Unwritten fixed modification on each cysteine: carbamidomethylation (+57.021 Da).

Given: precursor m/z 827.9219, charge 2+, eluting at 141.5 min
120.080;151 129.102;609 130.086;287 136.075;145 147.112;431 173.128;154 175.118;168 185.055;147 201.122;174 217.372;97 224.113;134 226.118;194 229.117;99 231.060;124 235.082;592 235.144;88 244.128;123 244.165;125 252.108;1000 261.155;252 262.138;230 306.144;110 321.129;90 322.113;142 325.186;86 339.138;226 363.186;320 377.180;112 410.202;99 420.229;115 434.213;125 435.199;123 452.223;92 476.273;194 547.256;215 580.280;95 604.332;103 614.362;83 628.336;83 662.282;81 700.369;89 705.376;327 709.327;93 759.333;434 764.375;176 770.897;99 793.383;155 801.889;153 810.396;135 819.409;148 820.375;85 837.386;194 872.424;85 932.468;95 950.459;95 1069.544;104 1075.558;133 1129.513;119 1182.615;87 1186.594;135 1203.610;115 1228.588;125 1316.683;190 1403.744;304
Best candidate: NHSLQEQITQLTDK [confident]
Calculated mass: 1653.8322 Da; Error: -1.8 ppm; Share of listed intensity explained: 62%; Backbone bonds with an ion: 13 of 13; Protein match: Early endosome antigen 1 (eea1, F1QS51); Position in protein: 557-570; Neutral mass: 1653.829 Da; Order taken from the database: none
Assigned peaks: y1-H2O (129.102); y1-NH3 (130.086); y1 (147.112); SL-CO internal (173.128); SL internal (201.122); a2 (224.113); b2-NH3 (235.082); y2-H2O (244.128); b2 (252.108); y2 (262.138); b3-H2O (321.129); b3-NH3 (322.113); b3 (339.138); y3 (363.186); b4-H2O (434.213); b4-NH3 (435.199); b4 (452.223); y4 (476.273); b5 (580.280); y5 (604.332); y6 (705.376); b6 (709.327); y13^2+ (770.897); precursor-NH3^2+ (819.409); b7 (837.386); b8-H2O (932.468); b8 (950.459); y9 (1075.558); y10-NH3 (1186.594); y10 (1203.610); y11 (1316.683); y12 (1403.744)

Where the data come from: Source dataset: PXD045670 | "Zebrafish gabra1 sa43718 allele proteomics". The sample material stems from Danio rerio. Conditions of this sample: material: whole brain homogenate. Peptides were produced with trypsin as the protease. The peptides were measured on Q Exactive.